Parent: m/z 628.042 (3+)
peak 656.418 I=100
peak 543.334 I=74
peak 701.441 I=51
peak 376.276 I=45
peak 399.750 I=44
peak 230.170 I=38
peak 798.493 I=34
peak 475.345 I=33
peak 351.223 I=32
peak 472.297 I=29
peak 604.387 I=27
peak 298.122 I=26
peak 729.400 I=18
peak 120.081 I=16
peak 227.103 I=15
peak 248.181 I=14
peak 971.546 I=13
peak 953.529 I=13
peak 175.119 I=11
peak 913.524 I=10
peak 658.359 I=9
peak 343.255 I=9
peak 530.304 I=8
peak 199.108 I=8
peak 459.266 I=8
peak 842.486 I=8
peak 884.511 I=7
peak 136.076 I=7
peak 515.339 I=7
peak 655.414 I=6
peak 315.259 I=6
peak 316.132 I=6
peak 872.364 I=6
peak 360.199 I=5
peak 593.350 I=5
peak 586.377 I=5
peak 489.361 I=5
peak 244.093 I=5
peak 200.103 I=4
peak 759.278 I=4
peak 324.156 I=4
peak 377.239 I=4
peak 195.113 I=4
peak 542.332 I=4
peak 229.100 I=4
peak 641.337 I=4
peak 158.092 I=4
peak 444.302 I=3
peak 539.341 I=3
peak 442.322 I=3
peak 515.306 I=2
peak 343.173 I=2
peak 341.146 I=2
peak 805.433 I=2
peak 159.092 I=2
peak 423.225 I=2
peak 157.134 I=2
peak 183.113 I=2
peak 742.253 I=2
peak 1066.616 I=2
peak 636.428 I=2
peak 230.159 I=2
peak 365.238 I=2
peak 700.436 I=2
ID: (tmt)-LEAIPMSIPPEVK(tmt)
Probability: 99%
Calculated mass: 1881.1051 Da
Bond coverage: 11 of 12
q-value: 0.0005
Species: Homo sapiens
Termini: one end was not made by the enzyme
Assigned peaks:
peak 656.418 I=100 <b4+>
peak 543.334 I=74 <b3+>
peak 701.441 I=51 <y4+>
peak 376.276 I=45 <y1+>
peak 399.750 I=44 <y5++>
peak 230.170 I=38 <tag ion>
peak 798.493 I=34 <y5+>
peak 475.345 I=33 <y2+>
peak 351.223 I=32 <y4++>
peak 472.297 I=29 <b2+>
peak 604.387 I=27 <y3+>
peak 298.122 I=26 <int(PMS-H2O)>
peak 729.400 I=18 <?>
peak 120.081 I=16 <?>
peak 227.103 I=15 <int(PE)>
peak 248.181 I=14 <?>
peak 971.546 I=13 <b7+>
peak 953.529 I=13 <b7-H2O+>
peak 175.119 I=11 <?>
peak 913.524 I=10 <?>
peak 658.359 I=9 <?>
peak 343.255 I=9 <b1+>
peak 530.304 I=8 <?>
peak 199.108 I=8 <int(PE-CO)>
peak 459.266 I=8 <?>
peak 842.486 I=8 <?>
peak 884.511 I=7 <b6+>
peak 136.076 I=7 <?>
peak 515.339 I=7 <a3+>
peak 655.414 I=6 <?>
peak 315.259 I=6 <a1+>
peak 316.132 I=6 <int(PMS)>
peak 872.364 I=6 <?>
peak 360.199 I=5 <?>
peak 593.350 I=5 <?>
peak 586.377 I=5 <y3-H2O+>
peak 489.361 I=5 <?>
peak 244.093 I=5 <?>
peak 200.103 I=4 <?>
peak 759.278 I=4 <?>
peak 324.156 I=4 <int(PPE)>
peak 377.239 I=4 <?>
peak 195.113 I=4 <int(PP)>
peak 542.332 I=4 <?>
peak 229.100 I=4 <int(PM)>
peak 641.337 I=4 <?>
peak 158.092 I=4 <?>
peak 444.302 I=3 <a2+>
peak 539.341 I=3 <?>
peak 442.322 I=3 <?>
peak 515.306 I=2 <?>
peak 343.173 I=2 <?>
peak 341.146 I=2 <?>
peak 805.433 I=2 <?>
peak 159.092 I=2 <?>
peak 423.225 I=2 <int(PPEV)>
peak 157.134 I=2 <?>
peak 183.113 I=2 <?>
peak 742.253 I=2 <?>
peak 1066.616 I=2 <b8-H2O+>
peak 636.428 I=2 <?>
peak 230.159 I=2 <?>
peak 365.238 I=2 <?>
peak 700.436 I=2 <?>

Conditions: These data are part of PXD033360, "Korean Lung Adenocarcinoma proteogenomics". The material is from Homo sapiens. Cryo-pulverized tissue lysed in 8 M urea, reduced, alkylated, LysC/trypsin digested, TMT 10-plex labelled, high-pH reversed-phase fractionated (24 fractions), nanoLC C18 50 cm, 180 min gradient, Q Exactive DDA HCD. Recorded for this sample: material: lung tissue; clinical group: never-smoker lung adenocarcinoma without EGFR or ALK alteration; extract: tryptic peptides, high-pH reversed-phase fraction, global proteome; fraction: 9. Digestion enzyme: trypsin. Spectra were recorded on Q Exactive using HCD fragmentation.